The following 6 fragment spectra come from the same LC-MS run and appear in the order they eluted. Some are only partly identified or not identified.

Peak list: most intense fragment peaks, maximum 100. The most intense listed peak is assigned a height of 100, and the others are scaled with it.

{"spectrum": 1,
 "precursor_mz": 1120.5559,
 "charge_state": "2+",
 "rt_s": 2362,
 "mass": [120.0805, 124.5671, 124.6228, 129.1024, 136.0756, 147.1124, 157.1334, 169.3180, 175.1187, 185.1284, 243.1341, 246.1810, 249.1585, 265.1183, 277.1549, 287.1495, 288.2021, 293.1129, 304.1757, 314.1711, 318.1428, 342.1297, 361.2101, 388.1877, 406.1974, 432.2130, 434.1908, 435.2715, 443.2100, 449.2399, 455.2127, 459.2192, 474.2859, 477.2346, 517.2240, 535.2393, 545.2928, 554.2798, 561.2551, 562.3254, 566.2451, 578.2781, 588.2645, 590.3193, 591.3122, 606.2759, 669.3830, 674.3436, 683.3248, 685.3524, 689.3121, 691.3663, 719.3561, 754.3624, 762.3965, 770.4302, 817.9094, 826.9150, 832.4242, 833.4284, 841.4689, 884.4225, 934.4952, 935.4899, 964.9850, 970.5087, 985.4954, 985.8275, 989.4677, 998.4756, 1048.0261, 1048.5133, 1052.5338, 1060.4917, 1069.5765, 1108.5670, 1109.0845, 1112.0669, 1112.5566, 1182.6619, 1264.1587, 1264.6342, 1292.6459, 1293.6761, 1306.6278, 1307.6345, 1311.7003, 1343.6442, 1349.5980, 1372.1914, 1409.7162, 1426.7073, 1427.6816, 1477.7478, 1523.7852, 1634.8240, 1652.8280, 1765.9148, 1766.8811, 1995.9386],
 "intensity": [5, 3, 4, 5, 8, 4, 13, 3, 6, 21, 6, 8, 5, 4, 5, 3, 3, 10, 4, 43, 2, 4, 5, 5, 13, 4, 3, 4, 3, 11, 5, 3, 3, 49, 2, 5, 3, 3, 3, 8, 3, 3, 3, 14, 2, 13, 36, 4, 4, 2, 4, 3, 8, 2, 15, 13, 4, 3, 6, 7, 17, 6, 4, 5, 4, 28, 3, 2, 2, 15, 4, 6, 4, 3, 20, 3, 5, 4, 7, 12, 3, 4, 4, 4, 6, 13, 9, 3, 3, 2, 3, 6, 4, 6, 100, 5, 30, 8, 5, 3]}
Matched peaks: y_2 = 246.1810, b_6 13C = 833.4284, b_6 = 832.4242, b_10 = 1306.6278, imm. F = 120.0805, y_3 = 361.2101, y_1-H2O = 129.1024, y_1 = 147.1124, y_8 = 934.4952, b_2 = 304.1757, parent-NH3^2 = 1112.0669, b_2-NH3 = 287.1495, y_4 = 474.2859, b_16-NH3^2 = 989.4677, b_5 = 685.3524
Candidate: FRPHFFPFTEPSFEIDVK [probable]
Mods: none | Matched intensity: 8% | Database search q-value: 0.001

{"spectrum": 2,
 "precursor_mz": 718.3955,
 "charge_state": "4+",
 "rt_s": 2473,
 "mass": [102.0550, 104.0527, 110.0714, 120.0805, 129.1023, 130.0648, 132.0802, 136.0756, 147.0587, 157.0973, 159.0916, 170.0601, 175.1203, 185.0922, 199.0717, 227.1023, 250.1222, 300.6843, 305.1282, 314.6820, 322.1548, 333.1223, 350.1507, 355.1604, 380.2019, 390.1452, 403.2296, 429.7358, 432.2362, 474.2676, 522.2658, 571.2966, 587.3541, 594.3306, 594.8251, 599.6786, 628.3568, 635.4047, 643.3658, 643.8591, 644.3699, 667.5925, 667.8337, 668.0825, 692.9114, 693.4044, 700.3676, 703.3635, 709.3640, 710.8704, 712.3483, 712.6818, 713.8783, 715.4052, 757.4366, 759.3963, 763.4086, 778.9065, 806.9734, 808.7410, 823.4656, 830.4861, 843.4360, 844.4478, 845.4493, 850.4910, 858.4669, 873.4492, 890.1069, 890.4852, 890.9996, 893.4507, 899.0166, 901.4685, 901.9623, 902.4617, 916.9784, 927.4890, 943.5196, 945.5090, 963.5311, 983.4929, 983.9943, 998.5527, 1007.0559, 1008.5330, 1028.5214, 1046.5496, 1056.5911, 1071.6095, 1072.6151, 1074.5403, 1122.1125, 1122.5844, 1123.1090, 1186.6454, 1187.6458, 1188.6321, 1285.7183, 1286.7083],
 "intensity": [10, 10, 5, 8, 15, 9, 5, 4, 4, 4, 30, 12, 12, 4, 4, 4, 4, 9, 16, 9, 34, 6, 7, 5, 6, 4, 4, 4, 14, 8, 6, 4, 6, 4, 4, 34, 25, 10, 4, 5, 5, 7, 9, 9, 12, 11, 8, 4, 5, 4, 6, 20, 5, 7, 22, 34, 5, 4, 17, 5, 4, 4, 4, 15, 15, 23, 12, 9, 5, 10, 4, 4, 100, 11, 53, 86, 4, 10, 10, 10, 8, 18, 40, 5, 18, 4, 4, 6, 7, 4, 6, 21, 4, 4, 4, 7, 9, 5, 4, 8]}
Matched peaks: y_16^2 = 899.0166, y_16^3 = 599.6786, b_6 = 759.3963, b_5 = 628.3568, y_15^2 = 850.4910, y_13^2 = 757.4366, b_9 = 1074.5403, y_18^2 = 1007.0559, y_14^2 = 806.9734, b_3 = 432.2362, y_12^2 = 692.9114, y_1 = 175.1203, b_7 = 858.4669, y_11^2 = 635.4047, imm. M = 104.0527, b_8 = 945.5090, imm. E = 102.0550, b_8-H2O = 927.4890, b_5^2 = 314.6820, imm. F = 120.0805, y_17^2 = 963.5311, y_19^2 = 1056.5911, b_6^2 = 380.2019, a_9 = 1046.5496, b_7^2 = 429.7358, y_20^2 = 1122.1125
Candidate: RFQPVMVSEPSVEDTIAILRGLKER [secure]
Mods: none | Matched intensity: 39% | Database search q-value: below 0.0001

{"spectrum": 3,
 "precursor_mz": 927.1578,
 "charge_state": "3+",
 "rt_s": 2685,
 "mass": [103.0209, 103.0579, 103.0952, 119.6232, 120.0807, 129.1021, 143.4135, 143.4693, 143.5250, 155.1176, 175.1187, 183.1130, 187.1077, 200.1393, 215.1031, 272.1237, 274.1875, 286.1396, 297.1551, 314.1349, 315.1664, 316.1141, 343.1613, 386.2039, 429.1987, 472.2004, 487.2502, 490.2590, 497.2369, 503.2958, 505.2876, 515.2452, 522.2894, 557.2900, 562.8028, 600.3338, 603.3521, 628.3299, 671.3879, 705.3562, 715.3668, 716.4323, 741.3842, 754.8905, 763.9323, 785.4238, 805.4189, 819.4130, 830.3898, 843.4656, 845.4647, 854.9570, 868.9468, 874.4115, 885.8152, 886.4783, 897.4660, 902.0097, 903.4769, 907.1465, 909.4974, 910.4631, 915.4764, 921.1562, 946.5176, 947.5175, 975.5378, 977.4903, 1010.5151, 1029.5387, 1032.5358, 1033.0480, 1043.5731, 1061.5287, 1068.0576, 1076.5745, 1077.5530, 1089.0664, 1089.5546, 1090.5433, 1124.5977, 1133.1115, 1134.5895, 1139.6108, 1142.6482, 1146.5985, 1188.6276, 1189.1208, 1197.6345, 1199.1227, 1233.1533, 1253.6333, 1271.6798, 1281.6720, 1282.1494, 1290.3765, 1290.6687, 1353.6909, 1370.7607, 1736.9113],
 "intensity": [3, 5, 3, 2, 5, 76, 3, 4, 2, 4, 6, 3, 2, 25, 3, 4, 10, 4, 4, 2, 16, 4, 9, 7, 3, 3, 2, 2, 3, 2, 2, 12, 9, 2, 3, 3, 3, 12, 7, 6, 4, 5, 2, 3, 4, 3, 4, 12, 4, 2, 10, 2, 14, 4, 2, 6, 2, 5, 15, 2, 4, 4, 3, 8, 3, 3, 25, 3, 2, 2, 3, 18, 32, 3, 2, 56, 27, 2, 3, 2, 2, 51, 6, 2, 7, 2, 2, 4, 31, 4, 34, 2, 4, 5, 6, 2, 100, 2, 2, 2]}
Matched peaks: y_22^2 = 1290.6687, y_18^2 = 1076.5745, y_19^2 = 1133.1115, y_21^2 = 1233.1533, y_9 = 1043.5731, y_20^2 = 1197.6345, y_16^2 = 975.5378, b_2 = 200.1393, y_17^2 = 1033.0480, b_3 = 315.1664, y_23^3 = 903.4769, b_15^2 = 868.9468, b_14^2 = 819.4130, b_5 = 515.2452, b_6 = 628.3299, y_7 = 845.4647, y_2 = 274.1875, y_9^2 = 522.2894, parent-H2O^3 = 921.1562, b_4 = 386.2039, y_10 = 1142.6482, y_22-NH3^2 = 1282.1494, b_12^2 = 705.3562, y_1 = 175.1187, y_15^2 = 902.0097, y_6 = 716.4323, y_22-H2O^2 = 1281.6720, imm. F = 120.0807, internal DAE = 316.1141, b_21^2 = 1189.1208, b_8 = 830.3898, b_3-H2O = 297.1551, y_13^2 = 763.9323, y_11 = 1271.6798, b_7 = 715.3668, b_13^2 = 754.8905, a_6 = 600.3338, b_2-NH3 = 183.1130, y_5 = 603.3521, y_8 13C = 947.5175, internal DAEL = 429.1987, y_8 = 946.5176, b_5-H2O = 497.2369, b_19^2 = 1089.0664, y_12 = 1370.7607, y_4 = 490.2590, b_10 = 1090.5433, b_22^2 = 1253.6333, y_20-H2O^2 = 1188.6276, y_19-NH3^2 = 1124.5977, y_18-NH3^2 = 1068.0576, a_5 = 487.2502
Candidate: AKDAELSDFIYRVEVPTELISEVR [secure]
Mods: none | Matched intensity: 71% | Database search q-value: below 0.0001
Probable second peptide in the scan: DVALGPEQFVLHRVPGLFSVDGQENLTNPAGLTGR, 4+, precursor 926.74. Ions: b_2 = 215.1031, b_3 = 286.1396, y_5 = 503.2958, y_7 = 671.3879, y_8 = 785.4238, y_9 = 886.4783

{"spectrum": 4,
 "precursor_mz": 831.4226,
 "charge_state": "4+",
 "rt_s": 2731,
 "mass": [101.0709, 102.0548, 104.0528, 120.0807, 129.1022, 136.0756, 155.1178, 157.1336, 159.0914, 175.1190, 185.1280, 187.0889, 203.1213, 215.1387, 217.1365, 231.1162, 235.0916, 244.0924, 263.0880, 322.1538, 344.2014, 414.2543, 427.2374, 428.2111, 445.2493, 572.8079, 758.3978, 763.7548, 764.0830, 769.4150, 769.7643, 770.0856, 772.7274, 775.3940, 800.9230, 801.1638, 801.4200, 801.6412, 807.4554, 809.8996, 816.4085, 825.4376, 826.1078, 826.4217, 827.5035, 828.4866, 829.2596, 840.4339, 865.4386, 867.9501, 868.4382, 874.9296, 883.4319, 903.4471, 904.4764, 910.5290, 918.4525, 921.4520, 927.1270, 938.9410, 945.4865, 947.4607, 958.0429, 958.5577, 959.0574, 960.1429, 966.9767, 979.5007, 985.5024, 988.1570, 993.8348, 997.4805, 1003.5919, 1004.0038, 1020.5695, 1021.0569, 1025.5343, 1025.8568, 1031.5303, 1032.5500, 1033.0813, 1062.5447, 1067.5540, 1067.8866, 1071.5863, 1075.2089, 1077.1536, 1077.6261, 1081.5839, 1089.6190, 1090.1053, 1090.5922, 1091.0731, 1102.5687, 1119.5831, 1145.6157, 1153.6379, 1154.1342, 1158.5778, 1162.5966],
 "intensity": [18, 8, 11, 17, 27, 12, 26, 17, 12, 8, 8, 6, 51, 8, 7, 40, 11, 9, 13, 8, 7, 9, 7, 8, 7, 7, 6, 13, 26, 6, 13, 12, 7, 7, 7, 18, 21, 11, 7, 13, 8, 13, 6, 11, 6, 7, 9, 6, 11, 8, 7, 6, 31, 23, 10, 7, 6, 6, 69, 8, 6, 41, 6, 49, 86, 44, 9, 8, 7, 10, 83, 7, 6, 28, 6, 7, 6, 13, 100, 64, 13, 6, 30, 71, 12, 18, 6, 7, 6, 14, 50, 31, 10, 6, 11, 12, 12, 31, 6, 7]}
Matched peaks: y_28^3 = 1031.5303, y_27^3 = 993.8348, y_25^3 = 927.1270, a_2 = 203.1213, y_26^3 = 960.1429, b_2 = 231.1162, y_24^3 = 903.4471, y_29^3 = 1075.2089, imm. Q = 101.0709, imm. F = 120.0807, imm. M = 104.0528, y_23^3 = 865.4386, internal EGG = 244.0924, y_18^2 = 966.9767, y_22^3 = 816.4085, y_1 = 175.1190, imm. E = 102.0548, y_11^2 = 572.8079, y_14^2 = 775.3940, b_3 = 344.2014, b_4-H2O = 427.2374, b_4 = 445.2493, y_21^3 = 772.7274, y_21^2 = 1158.5778, b_10-H2O = 1102.5687, y_17^2 = 918.4525, b_18^2 = 1025.5343, b_25^3 = 945.4865, y_16^2 = 874.9296
Candidate: VMLTVANFMLRNPSAQFEEVREIASAEGGR [secure]
Mods: none | Matched intensity: 35% | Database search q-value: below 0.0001

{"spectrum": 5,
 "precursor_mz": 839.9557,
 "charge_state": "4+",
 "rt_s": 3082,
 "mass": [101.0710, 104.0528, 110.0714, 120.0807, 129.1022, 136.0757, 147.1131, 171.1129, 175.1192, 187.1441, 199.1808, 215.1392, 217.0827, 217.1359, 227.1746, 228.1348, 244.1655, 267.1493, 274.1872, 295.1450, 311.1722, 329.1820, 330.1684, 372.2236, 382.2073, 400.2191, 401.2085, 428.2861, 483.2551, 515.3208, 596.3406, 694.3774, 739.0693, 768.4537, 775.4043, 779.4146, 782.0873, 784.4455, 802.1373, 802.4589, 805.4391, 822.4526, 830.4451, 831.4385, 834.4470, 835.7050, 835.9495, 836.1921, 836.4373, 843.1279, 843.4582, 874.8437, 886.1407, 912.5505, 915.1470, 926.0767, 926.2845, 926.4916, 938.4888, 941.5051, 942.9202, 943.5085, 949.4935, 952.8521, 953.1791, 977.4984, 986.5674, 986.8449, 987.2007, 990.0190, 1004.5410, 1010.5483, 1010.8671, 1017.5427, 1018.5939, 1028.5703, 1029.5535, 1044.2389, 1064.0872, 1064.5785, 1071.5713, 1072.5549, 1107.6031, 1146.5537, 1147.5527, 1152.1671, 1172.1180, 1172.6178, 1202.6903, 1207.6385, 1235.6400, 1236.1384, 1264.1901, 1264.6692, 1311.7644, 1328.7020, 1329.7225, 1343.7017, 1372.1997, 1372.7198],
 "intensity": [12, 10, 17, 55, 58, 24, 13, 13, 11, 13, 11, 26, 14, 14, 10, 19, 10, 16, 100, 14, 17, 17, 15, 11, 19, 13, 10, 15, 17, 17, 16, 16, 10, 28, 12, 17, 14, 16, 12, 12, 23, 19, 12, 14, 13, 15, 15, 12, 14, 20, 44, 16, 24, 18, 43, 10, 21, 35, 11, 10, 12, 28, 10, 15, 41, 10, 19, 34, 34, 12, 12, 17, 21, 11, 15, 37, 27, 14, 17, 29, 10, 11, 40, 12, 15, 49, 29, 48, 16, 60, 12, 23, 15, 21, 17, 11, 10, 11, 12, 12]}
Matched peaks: y_2 = 274.1872, y_22^2 = 1207.6385, y_21^2 13C = 1172.6178, y_14^2 = 843.4582, y_25^3 = 915.1470, y_26^3 13C = 953.1791, y_20^2 = 1107.6031, y_18^2 = 1028.5703, y_21^2 = 1172.1180, b_10 = 943.5085, y_24^3 = 886.1407, y_22^3 = 805.4391, b_25-NH3^2 13C = 1236.1384, y_23^3 = 843.1279, b_3 = 228.1348, b_5-H2O = 382.2073, b_4 = 329.1820, y_13^2 = 779.4146, b_6-H2O = 483.2551, y_19^2 = 1064.0872, b_4-H2O = 311.1722, b_7-H2O = 596.3406, parent-NH3^4 = 835.7050, internal LSE = 330.1684, y_23^2 = 1264.1901, y_26^3 = 952.8521, parent-NH3^4 13C = 835.9495, b_5 = 400.2191, y_14-H2O^2 = 834.4470, y_25^2 = 1372.1997, b_25-NH3^2 = 1235.6400, y_1 = 175.1192, a_5 = 372.2236, y_24^2 = 1328.7020, imm. M = 104.0528
Candidate: GGLTATLSEIAESAGLTVKLNEMSIPVREDVR [probable]
Mods: none | Matched intensity: 43% | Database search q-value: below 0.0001

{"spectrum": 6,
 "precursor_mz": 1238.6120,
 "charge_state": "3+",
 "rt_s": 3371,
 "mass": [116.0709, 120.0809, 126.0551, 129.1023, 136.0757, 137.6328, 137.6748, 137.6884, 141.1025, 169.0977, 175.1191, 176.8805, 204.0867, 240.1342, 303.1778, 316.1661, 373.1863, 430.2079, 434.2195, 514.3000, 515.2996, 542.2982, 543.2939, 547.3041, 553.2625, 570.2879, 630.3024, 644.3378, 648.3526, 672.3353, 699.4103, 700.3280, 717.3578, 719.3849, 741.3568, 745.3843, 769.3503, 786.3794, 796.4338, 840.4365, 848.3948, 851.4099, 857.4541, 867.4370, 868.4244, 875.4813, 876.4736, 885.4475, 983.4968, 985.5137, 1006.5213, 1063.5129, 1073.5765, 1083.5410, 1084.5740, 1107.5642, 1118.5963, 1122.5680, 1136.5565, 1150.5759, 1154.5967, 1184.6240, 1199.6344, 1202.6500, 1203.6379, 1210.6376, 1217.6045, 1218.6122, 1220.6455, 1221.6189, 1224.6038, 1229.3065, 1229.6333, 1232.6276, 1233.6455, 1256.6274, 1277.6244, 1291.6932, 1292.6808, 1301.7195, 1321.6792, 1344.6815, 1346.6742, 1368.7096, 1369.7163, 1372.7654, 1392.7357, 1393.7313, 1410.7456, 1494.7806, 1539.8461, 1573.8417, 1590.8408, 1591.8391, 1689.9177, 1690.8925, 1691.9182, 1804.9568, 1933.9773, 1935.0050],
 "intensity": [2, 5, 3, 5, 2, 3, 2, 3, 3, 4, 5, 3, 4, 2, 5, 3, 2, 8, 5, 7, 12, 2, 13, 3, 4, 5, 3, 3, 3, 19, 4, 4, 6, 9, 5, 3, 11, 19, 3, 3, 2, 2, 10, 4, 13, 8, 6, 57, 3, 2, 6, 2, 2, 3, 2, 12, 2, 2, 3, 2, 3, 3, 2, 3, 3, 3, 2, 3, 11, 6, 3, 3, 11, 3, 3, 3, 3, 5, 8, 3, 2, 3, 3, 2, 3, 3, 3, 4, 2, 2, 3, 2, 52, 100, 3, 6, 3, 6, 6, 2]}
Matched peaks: y_4 = 514.3000, y_1 = 175.1191, imm. F = 120.0809, y_6 = 699.4103, y_11 = 1301.7195, parent-H2O^3 = 1232.6276, b_13 = 1277.6244, y_10 = 1202.6500, y_12 = 1372.7654, y_10-H2O = 1184.6240, b_13-H2O^2 = 630.3024, b_17^2 = 848.3948
Candidate: TGRAEASGDAFTIMTADELDFAAAVENFIGKPIER [uncertain]

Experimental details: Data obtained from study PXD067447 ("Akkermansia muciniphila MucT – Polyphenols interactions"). Sample source (organism): Akkermansia muciniphila ATCC BAA-835. Recorded for this sample: strain: MucT (ATCC BAA-835); material: cells; medium: basal medium; treatment: vehicle control; time: 21 h. The peptides result from digestion with trypsin. MS instrument: Orbitrap Exploris 480 | fragmentation: HCD.